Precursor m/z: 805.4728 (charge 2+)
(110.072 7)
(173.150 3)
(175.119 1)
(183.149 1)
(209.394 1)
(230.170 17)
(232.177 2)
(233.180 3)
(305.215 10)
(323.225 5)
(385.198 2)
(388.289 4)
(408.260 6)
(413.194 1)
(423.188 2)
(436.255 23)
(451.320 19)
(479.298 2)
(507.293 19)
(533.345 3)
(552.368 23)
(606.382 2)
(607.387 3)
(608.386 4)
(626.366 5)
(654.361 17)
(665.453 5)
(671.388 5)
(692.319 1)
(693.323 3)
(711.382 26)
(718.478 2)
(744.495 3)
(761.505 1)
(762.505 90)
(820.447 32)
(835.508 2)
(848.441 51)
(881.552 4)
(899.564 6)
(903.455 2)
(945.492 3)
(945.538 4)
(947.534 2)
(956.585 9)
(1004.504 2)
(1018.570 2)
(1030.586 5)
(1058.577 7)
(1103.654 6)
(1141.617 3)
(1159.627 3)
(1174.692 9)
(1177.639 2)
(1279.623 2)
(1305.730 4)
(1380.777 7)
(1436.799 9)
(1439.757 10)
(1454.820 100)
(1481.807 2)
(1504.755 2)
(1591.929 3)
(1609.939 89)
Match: [TMTpro]-MAFGHPITK[TMTpro] (prob. 99%)
Elemental formula: C62[13C]14H122N14[15N]4O17S
Monoisotopic mass: 1608.9307 Da
Intensity explained: 69%
Cleavages seen: 8 of 8
Taxon: Python bivittatus
Order not fixed by the main ion series: none
Peak annotations: {"451.320": "y1", "552.368": "y2", "665.453": "y3", "762.505": "y4", "899.564": "y5", "956.585": "y6", "1103.654": "y7", "1174.692": "y8", "436.255": "b1", "507.293": "b2", "654.361": "b3", "711.382": "b4", "848.441": "b5", "945.492": "b6", "1058.577": "b7", "1159.627": "b8", "744.495": "y4-H2O", "881.552": "y5-H2O", "1141.617": "b8-H2O", "408.260": "a1", "479.298": "a2", "626.366": "a3", "820.447": "a5", "1030.586": "a7", "1609.939": "parent", "413.194": "int. AFGH", "110.072": "H immonium", "305.215": "tag ion"}

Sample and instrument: Sample origin: Python bivittatus. Sample conditions: material: heart ventricle tissue; mixed: pooled feeding timepoints (TMT multiplex). The protein sample was treated with trypsin for digestion. Measured on Q Exactive HF-X. The software merged each recognised isotope cluster into one peak at charge 1.